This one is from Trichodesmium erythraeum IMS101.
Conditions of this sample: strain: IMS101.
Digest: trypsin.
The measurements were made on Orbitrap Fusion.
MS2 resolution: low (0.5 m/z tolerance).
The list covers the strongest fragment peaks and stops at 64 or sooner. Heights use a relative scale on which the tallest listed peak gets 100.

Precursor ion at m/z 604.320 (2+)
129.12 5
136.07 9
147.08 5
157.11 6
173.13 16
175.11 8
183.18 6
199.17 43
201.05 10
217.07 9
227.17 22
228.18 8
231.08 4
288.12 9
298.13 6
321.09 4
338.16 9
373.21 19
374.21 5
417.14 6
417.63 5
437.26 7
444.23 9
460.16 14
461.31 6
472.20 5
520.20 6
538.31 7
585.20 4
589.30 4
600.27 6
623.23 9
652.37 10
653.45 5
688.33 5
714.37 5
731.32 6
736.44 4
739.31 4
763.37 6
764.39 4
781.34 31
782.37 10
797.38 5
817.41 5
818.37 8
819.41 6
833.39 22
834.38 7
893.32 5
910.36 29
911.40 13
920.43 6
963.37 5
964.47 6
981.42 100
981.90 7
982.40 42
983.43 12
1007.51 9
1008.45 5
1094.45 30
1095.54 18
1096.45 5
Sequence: ILAEENTVYR
ID confidence: very high, 99%
Next best: n/a
Mods: none
Share of listed intensity explained: 54%
Bonds covered: 8 of 9
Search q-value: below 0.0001
Taxon: Trichodesmium erythraeum
Precursor neutral mass: 1206.625 Da
Residues the ladder does not order: N6-T7
Matched peaks:
  175.11 y(1)+
  338.16 y(2)+
  437.26 y(3)+
  652.37 y(5)+
  781.34 y(6)+
  910.36 y(7)+
  981.42 y(8)+
  1094.45 y(9)+
  227.17 b(2)+
  298.13 b(3)+
  157.11 y(1)-H2O+
  321.09 y(2)-NH3+
  520.20 y(4)-H2O+
  763.37 y(6)-H2O+
  893.32 y(7)-NH3+
  963.37 y(8)-H2O+
  964.47 y(8)-NH3+
  199.17 a(2)+
  136.07 imm(Y)
  653.45 y(5)+ 13C
  782.37 y(6)+ 13C
  911.40 y(7)+ 13C
  1095.54 y(9)+ 13C